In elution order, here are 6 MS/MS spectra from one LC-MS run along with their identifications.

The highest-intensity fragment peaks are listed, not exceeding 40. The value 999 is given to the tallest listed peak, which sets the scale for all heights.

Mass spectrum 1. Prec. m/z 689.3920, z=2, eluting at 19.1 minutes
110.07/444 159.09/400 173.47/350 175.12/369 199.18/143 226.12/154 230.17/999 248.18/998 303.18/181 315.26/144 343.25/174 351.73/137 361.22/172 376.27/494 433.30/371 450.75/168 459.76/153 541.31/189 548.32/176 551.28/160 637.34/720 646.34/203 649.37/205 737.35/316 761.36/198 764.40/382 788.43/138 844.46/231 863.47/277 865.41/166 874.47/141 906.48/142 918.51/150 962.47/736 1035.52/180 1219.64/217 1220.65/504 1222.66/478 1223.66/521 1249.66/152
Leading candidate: (+229.16)-LEC(+57.02)ELQK(+229.16)
Estimated probability: 90%
Fragment assignments: 230.17 intact tag, 376.27 y1+, 761.36 b4+, 1035.52 y6+, 343.25 b1+, 315.26 a1+, 906.48 y5+

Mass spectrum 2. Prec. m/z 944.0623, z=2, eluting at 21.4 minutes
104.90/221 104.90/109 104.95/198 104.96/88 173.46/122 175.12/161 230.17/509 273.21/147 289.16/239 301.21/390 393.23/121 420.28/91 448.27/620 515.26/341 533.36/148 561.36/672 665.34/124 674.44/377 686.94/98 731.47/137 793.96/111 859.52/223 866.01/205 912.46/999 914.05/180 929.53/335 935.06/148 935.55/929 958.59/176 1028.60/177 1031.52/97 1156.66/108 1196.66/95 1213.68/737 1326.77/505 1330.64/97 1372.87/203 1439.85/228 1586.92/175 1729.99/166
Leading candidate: (+229.16)-AFIIGQVGK(+229.16)PENR
Estimated probability: 99%
Fragment assignments: 935.55 precursor-NH3++, 1213.68 y9+, 561.36 b3+, 448.27 b2+, 230.17 intact tag, 1326.77 y10+, 301.21 b1+, 674.44 b4+, 515.26 y4+, 929.53 y6+, 289.16 y2+, 1439.85 y11+, 859.52 b6+, 1372.87 b9+, 1028.60 y7+, 958.59 b7+, 1586.92 y12+, 175.12 y1+, 533.36 a3+, 935.06 precursor-H2O++, 273.21 a1+, 731.47 b5+, 793.96 y12++, 1156.66 y8+, 686.94 b9++, 1196.66 y9-NH3+, 420.28 a2+

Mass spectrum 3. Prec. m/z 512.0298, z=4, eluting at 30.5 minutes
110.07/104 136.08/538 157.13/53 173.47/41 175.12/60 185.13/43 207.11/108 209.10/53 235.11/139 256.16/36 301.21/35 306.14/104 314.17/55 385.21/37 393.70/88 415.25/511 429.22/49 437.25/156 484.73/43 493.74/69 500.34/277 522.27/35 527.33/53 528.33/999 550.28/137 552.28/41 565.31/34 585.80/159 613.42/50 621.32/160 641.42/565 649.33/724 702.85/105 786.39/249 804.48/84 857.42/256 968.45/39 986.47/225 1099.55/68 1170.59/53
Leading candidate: (+229.16)-ANLLYAALEAHPDVYR
Estimated probability: 99%
Fragment assignments: 528.33 b3+, 649.33 y5+, 641.42 b4+, 136.08 immonium Y, 415.25 b2+, 500.34 a3+, 857.42 y7+, 786.39 y6+, 986.47 y8+, 621.32 y11++, 585.80 y10++, 437.25 y3+, 235.11 int YA, 550.28 y9++, 207.11 int YA-CO, 702.85 y12++, 110.07 immonium H, 306.14 int YAA, 393.70 y6++, 804.48 b5+, 493.74 y8++, 1099.55 y9+, 175.12 y1+, 314.17 int ALE, 209.10 int AH, 157.13 int AL-CO, 1170.59 y10+, 613.42 a4+, 429.22 y7++, 185.13 int AL, 484.73 y8-H2O++, 552.28 y4+, 968.45 y8-H2O+, 385.21 int AALE, 256.16 int AAL, 301.21 b1+

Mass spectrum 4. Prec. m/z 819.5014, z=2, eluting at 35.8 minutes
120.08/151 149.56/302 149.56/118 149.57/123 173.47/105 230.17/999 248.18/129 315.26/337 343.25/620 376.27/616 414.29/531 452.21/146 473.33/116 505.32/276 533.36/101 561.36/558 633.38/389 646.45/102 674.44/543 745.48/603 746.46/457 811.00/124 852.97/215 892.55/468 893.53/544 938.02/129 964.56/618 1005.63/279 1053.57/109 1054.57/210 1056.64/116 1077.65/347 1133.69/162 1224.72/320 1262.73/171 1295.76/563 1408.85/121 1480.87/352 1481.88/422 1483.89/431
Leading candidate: (+229.16)-IAFLAFLQEK(+229.16)
Estimated probability: 99%
Fragment assignments: 230.17 intact tag, 343.25 b1+, 964.56 y6+, 376.27 y1+, 745.48 b5+, 1295.76 y9+, 561.36 b3+, 893.53 y5+, 674.44 b4+, 414.29 b2+, 892.55 b6+, 746.46 y4+, 633.38 y3+, 1077.65 y7+, 315.26 a1+, 1224.72 y8+, 1005.63 b7+, 505.32 y2+, 1262.73 b9+, 1133.69 b8+, 120.08 immonium F, 646.45 a4+, 533.36 a3+

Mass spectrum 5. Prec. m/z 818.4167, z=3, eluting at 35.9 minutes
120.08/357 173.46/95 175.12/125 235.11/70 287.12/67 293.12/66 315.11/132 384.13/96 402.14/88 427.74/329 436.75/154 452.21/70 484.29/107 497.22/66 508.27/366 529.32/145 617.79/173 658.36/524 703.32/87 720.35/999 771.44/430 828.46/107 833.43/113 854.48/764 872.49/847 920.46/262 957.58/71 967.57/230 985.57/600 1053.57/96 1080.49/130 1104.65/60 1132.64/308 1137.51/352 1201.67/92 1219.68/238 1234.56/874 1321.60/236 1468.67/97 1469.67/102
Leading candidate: (+229.16)-GLEELTLFSPGC(+57.02)SIPDFWR
Estimated probability: 99%
Fragment assignments: 720.35 y5+, 1234.56 y10+, 872.49 b6+, 854.48 b6-H2O+, 985.57 b7+, 658.36 b4+, 771.44 b5+, 508.27 y3+, 120.08 immonium F, 1137.51 y9+, 1132.64 b8+, 920.46 y7+, 1219.68 b9+, 1321.60 y11+, 967.57 b7-H2O+, 617.79 y10++, 529.32 b3+, 315.11 int PGC(+57.02), 1080.49 y8+, 175.12 y1+, 833.43 y6+, 1469.67 y12+ isotope, 1468.67 y12+, 1201.67 b9-H2O+, 402.14 int SPGC(+57.02), 703.32 y5-NH3+, 957.58 a7+, 235.11 int FS, 1104.65 a8+

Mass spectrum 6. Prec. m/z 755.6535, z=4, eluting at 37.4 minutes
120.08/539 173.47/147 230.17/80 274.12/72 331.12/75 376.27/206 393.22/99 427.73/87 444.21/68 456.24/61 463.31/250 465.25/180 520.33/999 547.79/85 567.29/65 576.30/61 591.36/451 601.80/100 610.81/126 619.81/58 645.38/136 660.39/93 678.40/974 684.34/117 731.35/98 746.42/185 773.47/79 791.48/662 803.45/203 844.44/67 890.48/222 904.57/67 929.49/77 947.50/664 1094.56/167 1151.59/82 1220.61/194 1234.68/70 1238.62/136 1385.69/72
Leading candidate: (+229.16)-ITSGGTGSGFGSFLSSLTDNILSAGSK(+229.16)
Estimated probability: 99%
Fragment assignments: 520.33 y3+, 678.40 y5+, 947.50 b9+, 791.48 y6+, 120.08 immonium F, 591.36 y4+, 463.31 y2+, 890.48 b8+, 376.27 y1+, 803.45 b7+, 1220.61 b12-H2O+, 746.42 b6+, 1094.56 b10+, 645.38 b5+, 1238.62 b12+, 660.39 y5-H2O+, 1151.59 b11+, 230.17 intact tag, 773.47 y6-H2O+, 929.49 b9-H2O+, 331.12 int TDN, 1385.69 b13+, 1234.68 y10+, 444.21 int LTDN, 904.57 y7+, 456.24 int DNIL

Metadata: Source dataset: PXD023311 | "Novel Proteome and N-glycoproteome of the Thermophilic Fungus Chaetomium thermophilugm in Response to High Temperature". The sample was taken from Thermochaetoides thermophila. Recorded for this sample: strain: CGMCC 3.17990; material: mycelium; medium: CCM medium; time: 3 days growth; temperature: 30, 50 and 55 °C mixed in one TMT set; fraction: 13. The proteins were cleaved with trypsin. MS/MS on Q Exactive Plus, fragmentation by HCD.